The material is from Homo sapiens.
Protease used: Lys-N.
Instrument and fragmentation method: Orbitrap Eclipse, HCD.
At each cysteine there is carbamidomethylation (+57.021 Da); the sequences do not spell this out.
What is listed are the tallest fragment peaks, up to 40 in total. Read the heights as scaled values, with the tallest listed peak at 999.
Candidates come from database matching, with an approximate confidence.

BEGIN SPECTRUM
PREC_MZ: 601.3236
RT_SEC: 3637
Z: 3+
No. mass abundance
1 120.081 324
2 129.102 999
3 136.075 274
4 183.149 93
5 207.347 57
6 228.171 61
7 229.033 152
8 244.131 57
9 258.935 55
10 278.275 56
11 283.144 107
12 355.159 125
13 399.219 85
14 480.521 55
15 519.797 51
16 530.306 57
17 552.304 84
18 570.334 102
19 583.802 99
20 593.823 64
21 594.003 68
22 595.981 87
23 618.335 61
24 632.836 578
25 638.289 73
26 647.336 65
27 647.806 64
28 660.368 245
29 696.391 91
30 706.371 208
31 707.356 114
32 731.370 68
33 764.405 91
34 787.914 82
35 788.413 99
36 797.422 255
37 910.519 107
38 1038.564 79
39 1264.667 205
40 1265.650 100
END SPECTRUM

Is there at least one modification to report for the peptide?
No, there is none to report.

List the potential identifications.
KVYFPEQIHDVVRAT, probability 99%

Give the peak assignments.
120.08,immonium F
136.08,immonium Y
228.17,b2
355.16,internal PEQ
399.22,y7++
519.80,y9++
618.34,b5-NH3
632.84,y11++
660.37,y6
706.37,y12++
764.41,b6
787.91,y13++
788.41,y13++ isotope
797.42,y7
910.52,y8
1038.56,y9
1264.67,y11

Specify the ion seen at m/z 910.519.
m/z 910.519 is labelled y8, which refers to the last 8 residues (IHDVVRAT), charge 1+.

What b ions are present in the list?
b2 and b6.

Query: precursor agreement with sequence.
The m/z calculates to 601.3247, so the error is -1.8 ppm.

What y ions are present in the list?
y6, y7, y8, y9, y11, y12 and y13.